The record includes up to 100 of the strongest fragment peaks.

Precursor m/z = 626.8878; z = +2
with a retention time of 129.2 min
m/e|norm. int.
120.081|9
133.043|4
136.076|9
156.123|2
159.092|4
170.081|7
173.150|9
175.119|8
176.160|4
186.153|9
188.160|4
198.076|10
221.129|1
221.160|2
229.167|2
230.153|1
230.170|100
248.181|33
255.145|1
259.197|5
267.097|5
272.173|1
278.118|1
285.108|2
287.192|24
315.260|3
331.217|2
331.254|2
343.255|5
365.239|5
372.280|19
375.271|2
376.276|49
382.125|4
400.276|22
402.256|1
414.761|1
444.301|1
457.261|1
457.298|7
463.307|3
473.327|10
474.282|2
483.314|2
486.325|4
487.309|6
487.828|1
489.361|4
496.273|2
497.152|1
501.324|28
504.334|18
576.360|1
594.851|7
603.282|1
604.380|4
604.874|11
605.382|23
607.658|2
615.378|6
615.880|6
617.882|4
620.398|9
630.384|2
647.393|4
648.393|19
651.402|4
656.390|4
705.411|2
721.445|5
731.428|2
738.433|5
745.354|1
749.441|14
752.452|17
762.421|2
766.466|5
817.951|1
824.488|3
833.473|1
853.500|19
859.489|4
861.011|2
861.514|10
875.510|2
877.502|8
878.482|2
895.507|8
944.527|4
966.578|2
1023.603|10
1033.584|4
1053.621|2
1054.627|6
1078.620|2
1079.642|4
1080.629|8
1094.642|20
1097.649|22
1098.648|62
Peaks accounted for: 120.081 (imm F), 230.170 (intact tag), 259.197 (a1), 287.192 (b1), 372.280 (a2), 376.276 (y1), 400.276 (b2), 473.327 (a3), 483.314 (b3-H2O), 486.325 (y2-H2O), 487.309 (y2-NH3), 501.324 (b3), 504.334 (y2), 605.382 (y3), 617.882 (parent-H2O++), 620.398 (a4), 630.384 (b4-H2O), 648.393 (b4), 721.445 (a5), 731.428 (b5-H2O), 749.441 (b5), 752.452 (y4), 853.500 (y5), 859.489 (b6-H2O), 877.502 (b6), 966.578 (y6)
Match: [+229.1629]-GLTFTQK[+229.1629]
Estimated probability: 0.99
Modified residues: a TMT 6/10/11-plex tag on the N-terminus and a TMT 6/10/11-plex tag on K7 | Calculated mass: 1251.7593 Da | Bond coverage: 6 of 6 | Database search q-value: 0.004 | Organism: Homo sapiens | Neutral mass: 1251.761 Da

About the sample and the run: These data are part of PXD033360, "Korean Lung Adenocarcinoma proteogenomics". The sample material stems from Homo sapiens. Sample details: material: lung tissue; clinical group: never-smoker lung adenocarcinoma without EGFR or ALK alteration; extract: tryptic peptides, high-pH reversed-phase fraction, global proteome; fraction: 22. Proteolysis: trypsin. Mass spectrometer Q Exactive, fragmentation HCD.